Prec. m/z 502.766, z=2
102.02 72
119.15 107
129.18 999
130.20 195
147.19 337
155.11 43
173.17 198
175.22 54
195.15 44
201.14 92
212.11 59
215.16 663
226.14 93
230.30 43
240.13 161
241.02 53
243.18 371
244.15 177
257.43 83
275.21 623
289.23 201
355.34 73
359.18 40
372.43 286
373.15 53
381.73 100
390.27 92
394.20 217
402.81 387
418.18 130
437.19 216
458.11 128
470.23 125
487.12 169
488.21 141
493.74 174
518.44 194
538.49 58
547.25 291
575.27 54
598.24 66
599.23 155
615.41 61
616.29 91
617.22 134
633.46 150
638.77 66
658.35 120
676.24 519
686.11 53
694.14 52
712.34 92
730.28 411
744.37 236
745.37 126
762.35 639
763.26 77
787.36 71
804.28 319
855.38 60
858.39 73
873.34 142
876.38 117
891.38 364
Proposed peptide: LEEDKDKK
Probability correct: 99%
PTMs: none; Formula: C42H73N11O17; Explained intensity: 53%; Precursor neutral mass: 1003.517 Da; Residues the ladder does not order: none
Peak identities:
129.18: y1-H2O+
147.19: y1+
215.16: a2+
243.18: b2+
275.21: y2+
381.73: y6++
390.27: y3+
487.12: b4+
493.74: parent-H2O++
518.44: y4+
598.24: b5-NH3+
616.29: y5-NH3+
633.46: y5+
712.34: b6-H2O+
730.28: b6+
744.37: y6-H2O+
745.37: y6-H2O+ isotope
762.35: y6+
763.26: y6+ isotope
858.39: b7+
873.34: y7-H2O+
891.38: y7+

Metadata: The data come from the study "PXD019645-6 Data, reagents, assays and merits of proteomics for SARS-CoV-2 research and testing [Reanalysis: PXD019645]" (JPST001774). Enzyme used for proteolysis: trypsin. Instrument used: Orbitrap Fusion Lumos. The fragment scans are low resolution (about ±0.5 m/z).